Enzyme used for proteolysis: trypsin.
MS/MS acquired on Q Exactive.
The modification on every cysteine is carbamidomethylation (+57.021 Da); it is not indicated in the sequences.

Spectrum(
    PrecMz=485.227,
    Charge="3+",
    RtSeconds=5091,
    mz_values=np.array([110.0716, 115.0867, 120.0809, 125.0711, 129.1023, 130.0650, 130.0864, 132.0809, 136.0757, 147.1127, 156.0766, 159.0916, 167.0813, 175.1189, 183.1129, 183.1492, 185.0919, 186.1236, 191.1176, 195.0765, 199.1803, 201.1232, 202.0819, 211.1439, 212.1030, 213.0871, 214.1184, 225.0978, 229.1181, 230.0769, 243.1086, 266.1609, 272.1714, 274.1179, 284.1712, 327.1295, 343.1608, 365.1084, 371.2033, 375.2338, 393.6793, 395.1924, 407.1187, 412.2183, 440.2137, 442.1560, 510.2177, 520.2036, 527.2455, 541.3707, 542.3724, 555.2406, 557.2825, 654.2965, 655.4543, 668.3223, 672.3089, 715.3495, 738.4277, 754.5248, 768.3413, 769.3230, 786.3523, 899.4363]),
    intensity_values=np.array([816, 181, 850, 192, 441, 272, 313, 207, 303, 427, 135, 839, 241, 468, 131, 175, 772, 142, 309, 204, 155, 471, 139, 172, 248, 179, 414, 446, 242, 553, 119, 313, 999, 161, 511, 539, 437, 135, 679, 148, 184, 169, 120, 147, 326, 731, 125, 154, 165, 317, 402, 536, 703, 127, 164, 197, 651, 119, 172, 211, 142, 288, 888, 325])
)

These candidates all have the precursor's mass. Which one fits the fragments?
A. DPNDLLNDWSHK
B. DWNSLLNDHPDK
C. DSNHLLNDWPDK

Selected: A, DPNDLLNDWSHK. Series b and y, matched ions: 13 for A, 2 for B and 2 for C.

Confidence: very strong, 98%
Marked peaks:
| m/z | ion |
|---|---|
| 110.0716 | immonium H |
| 129.1023 | y1-H2O |
| 130.0864 | y1-NH3 |
| 147.1127 | y1 |
| 159.0916 | immonium W |
| 185.0919 | a2 |
| 195.0765 | b2-H2O |
| 201.1232 | internal-DL-CO |
| 202.0819 | internal-ND-CO |
| 212.1030 | internal-PN |
| 213.0871 | b2 |
| 225.0978 | internal-SH |
| 229.1181 | internal-DL |
| 230.0769 | internal-ND |
| 266.1609 | y2-H2O |
| 274.1179 | internal-WS |
| 284.1712 | y2 |
| 327.1295 | b3 |
| 343.1608 | internal-NDL |
| 371.2033 | y3 |
| 393.6793 | y6++ |
| 440.2137 | internal-PNDL |
| 442.1560 | b4 |
| 527.2455 | a5 |
| 555.2406 | b5 |
| 557.2825 | y4 |
| 668.3223 | b6 |
| 672.3089 | y5 |
| 768.3413 | y6-H2O |
| 769.3230 | y6-NH3 |
| 786.3523 | y6 |
| 899.4363 | y7 |